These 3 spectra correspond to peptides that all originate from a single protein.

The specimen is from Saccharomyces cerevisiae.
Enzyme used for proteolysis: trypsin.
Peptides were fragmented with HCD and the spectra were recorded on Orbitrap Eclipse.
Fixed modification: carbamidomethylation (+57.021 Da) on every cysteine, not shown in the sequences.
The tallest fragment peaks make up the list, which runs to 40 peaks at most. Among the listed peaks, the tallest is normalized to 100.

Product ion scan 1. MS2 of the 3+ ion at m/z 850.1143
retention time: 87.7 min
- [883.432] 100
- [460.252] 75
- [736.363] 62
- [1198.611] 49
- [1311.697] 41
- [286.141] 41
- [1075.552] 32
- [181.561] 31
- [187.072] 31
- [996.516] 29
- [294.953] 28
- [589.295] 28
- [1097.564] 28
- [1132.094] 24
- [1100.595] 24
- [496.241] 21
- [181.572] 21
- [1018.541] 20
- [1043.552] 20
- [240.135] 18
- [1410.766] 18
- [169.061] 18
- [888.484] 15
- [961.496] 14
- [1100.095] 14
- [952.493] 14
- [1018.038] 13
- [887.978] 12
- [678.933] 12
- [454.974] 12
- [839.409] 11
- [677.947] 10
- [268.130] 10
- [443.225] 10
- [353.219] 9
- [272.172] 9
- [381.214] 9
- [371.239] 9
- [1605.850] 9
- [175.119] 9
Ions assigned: y1 at 175.119; y4 at 460.252; y5 at 589.295; y6 at 736.363; y7 at 883.432; y8 at 996.516; y9 at 1097.564; y10 at 1198.611; y11 at 1311.697; y12 at 1410.766; y15 2+ at 887.978; y16 2+ at 961.496; y17 2+ at 1018.038; y18 2+ at 1075.552; y19 2+ at 1132.094; b2 at 187.072; b3 at 286.141; y4-NH3 at 443.225; y16-H2O 2+ at 952.493; y18-CH4SO 2+ at 1043.552; y19-CH4SO 2+ at 1100.095; b2-H2O at 169.061; b3-H2O at 268.130; b4-H2O at 381.214; b5-H2O at 496.241; y15 2+ iso1 at 888.484; y17 2+ iso1 at 1018.541; y19-CH4SO 2+ iso1 at 1100.595
Ranking:
1. EGVLDLM(+15.99)K(+42.01)GHVITTIFFEPSTR - 99%

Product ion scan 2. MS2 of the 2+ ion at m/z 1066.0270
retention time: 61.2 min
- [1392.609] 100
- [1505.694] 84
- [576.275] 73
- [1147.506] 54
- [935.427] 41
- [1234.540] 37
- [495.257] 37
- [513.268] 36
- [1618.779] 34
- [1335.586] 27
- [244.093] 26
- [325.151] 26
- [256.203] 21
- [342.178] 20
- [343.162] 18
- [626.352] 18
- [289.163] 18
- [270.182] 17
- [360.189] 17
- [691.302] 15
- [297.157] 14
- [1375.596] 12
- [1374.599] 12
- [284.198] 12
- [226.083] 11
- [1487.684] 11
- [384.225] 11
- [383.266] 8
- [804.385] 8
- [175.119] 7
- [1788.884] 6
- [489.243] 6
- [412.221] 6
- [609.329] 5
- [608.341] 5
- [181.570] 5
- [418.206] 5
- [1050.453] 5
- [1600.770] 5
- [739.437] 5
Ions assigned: y1 at 175.119; y2 at 289.163; y3 at 418.206; y4 at 489.243; y5 at 576.275; y6 at 691.302; y7 at 804.385; y8 at 935.427; y9 at 1050.453; y10 at 1147.506; y11 at 1234.540; y12 at 1335.586; y13 at 1392.609; y14 at 1505.694; y15 at 1618.779; y16 at 1788.884; b2 at 244.093; b3 at 343.162; b4 at 513.268; b5 at 626.352; b6 at 739.437; y13-H2O at 1374.599; y14-H2O at 1487.684; y15-H2O at 1600.770; b2-H2O at 226.083; b3-H2O at 325.151; b4-H2O at 495.257; b5-H2O at 608.341; b5-NH3 at 609.329; internal K(+42.01)I-CO at 256.203; internal VK(+42.01) at 270.182; internal K(+42.01)I at 284.198; internal VK(+42.01)I at 383.266; internal NVK(+42.01) at 384.225; y13-H2O iso1 at 1375.596
Ranking:
1. ENVK(+42.01)ILGTSPDMIDSAENR - 99%

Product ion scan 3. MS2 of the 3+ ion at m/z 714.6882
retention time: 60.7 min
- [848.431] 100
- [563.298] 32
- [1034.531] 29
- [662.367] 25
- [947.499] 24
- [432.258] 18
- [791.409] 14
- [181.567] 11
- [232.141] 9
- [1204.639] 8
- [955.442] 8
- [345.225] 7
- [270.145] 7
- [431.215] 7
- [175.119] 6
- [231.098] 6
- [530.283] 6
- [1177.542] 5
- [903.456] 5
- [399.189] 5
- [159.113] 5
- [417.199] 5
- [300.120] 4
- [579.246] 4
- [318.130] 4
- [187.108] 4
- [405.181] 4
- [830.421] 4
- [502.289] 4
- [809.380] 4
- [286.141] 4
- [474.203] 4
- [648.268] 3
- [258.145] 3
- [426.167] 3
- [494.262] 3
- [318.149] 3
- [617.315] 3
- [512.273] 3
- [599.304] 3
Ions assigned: y1 at 175.119; y2 at 232.141; y3 at 345.225; y4 at 432.258; y5 at 563.298; y6 at 662.367; y7 at 791.409; y8 at 848.431; y9 at 947.499; y10 at 1034.531; y11 at 1204.639; b2 at 187.108; b4 at 417.199; b5 at 530.283; b6 at 617.315; y8-H2O at 830.421; b3-H2O at 270.145; b4-H2O at 399.189; b5-H2O at 512.273; b6-H2O at 599.304; b11-H2O at 1177.542; a2 at 159.113; a5 at 502.289; internal TE at 231.098; internal K(+42.01)S at 258.145; internal VGE at 286.141; internal STE-H2O at 300.120; internal STE at 318.130; internal M(+15.99)K(+42.01) at 318.149; internal SM(+15.99)K(+42.01) at 405.181; internal STEL at 431.215
Ranking:
1. VSTELSSSM(+15.99)K(+42.01)SVGEVMSIGR - 99%

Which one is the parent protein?
Multifunctional protein URA2 (URA2, P07259).